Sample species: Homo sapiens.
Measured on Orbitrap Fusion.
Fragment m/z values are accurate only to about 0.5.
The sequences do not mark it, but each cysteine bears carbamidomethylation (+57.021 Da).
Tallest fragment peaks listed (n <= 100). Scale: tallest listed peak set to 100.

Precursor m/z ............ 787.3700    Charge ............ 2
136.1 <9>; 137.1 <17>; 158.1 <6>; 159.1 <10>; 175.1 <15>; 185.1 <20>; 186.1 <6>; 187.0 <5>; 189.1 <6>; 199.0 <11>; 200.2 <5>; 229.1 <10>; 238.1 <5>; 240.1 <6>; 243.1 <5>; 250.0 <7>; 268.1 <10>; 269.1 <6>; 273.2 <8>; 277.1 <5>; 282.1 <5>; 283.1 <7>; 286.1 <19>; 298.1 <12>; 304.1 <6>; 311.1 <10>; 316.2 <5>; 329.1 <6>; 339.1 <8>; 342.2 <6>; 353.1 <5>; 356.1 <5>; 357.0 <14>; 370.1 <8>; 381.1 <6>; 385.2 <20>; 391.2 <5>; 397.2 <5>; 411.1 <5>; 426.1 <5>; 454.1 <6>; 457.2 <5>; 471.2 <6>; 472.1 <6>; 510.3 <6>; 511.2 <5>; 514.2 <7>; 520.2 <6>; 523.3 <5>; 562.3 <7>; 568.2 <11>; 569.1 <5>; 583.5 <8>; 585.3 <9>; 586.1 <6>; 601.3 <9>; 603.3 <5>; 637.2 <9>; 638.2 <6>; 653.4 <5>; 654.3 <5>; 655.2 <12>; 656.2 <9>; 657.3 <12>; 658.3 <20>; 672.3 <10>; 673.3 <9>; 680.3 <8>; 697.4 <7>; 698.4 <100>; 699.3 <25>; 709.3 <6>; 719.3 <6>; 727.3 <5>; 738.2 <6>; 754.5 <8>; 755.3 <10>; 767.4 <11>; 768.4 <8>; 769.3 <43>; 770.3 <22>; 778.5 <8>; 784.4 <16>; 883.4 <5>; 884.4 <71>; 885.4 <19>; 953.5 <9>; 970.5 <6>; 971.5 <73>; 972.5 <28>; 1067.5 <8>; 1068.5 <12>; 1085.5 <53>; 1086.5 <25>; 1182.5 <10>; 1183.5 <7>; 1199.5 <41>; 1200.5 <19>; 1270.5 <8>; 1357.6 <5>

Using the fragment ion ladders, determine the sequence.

Precursor (2+) at m/z 787.3700: neutral mass 1572.725 Da.

For the y series, read from the C-terminus and start from water plus a proton (19.018):
y? 185.1: +166.1 = an unread stretch
y? 298.1: +113.0 = L/I
y? 385.2: +87.1 = S
y? 514.2: +129.0 = E
y? 601.3: +87.1 = S
y? 698.4: +97.1 = P
y? 884.4: +186.0 = maybe W, or A + D, or E + G, or S + V; order not shown
y? 971.5: +87.1 = S
y? 1085.5: +114.0 = N
y? 1199.5: +114.0 = N
y? 1270.5: +71.0 = A
y? 1357.6: +87.1 = S
What remains between the final y ion and the whole peptide (MH+)? 216.1 = maybe D + T, or E + S; order not shown

b series, N-terminal end first, starting from the mass of a proton (1.007):
b? 304.1: +303.1 = maybe F + R, or M(+15.99) + R; order not shown
b? 603.3: +299.2 = maybe L/I + W; order not shown

Reading, N- to C-terminus: [gap 216.1]SANNS[gap 186.0]PSESL[gap 166.1] (unresolved stretches are given as masses). L = Leu or Ile.

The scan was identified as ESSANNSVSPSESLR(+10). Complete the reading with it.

216.1 Da is ES, whose residues add up to 216.075.
186.0 Da is VS, whose residues add up to 186.100.
166.1 Da is R(+10), whose residues add up to 166.109.
Whole peptide: calculated 1572.726 Da, measured 1572.725.

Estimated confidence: very strong, 99%
Labelled peaks: 185.1 y1, 189.1 a2, 199.0 b2-H2O, 286.1 b3-H2O, 298.1 y2, 304.1 b3, 357.0 b4-H2O, 385.2 y3, 471.2 b5-H2O, 514.2 y4, 585.3 b6-H2O, 601.3 y5, 603.3 b6, 672.3 b7-H2O, 680.3 y6-H2O, 698.4 y6, 699.3 y6 iso1, 767.4 y7-H2O, 778.5 p-H2O^2+, 884.4 y8, 885.4 y8 iso1, 953.5 y9-H2O, 971.5 y9, 972.5 y9 iso1, 1067.5 y10-H2O, 1068.5 y10-NH3, 1085.5 y10, 1086.5 y10 iso1, 1182.5 y11-NH3, 1183.5 y11-NH3 iso1, 1199.5 y11, 1200.5 y11 iso1, 1270.5 y12, 1357.6 y13